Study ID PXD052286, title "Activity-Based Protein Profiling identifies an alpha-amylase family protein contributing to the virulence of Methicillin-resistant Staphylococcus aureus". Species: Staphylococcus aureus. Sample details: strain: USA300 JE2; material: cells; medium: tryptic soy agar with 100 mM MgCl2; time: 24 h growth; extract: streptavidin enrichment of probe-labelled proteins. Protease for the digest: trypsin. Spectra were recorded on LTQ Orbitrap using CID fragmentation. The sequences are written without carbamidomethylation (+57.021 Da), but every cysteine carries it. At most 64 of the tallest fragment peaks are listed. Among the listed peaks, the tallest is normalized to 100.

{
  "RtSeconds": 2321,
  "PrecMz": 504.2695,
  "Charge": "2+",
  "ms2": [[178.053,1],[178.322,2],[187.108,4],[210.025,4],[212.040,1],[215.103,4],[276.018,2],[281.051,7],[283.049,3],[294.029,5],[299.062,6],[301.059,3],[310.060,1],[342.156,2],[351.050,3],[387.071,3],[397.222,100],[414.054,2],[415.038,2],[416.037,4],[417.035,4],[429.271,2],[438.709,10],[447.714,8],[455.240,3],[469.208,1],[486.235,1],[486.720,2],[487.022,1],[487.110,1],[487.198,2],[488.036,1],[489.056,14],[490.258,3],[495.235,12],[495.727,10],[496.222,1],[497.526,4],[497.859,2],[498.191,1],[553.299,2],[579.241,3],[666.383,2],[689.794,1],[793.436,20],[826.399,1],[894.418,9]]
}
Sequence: not identified
Neutral mass: 1006.524 Da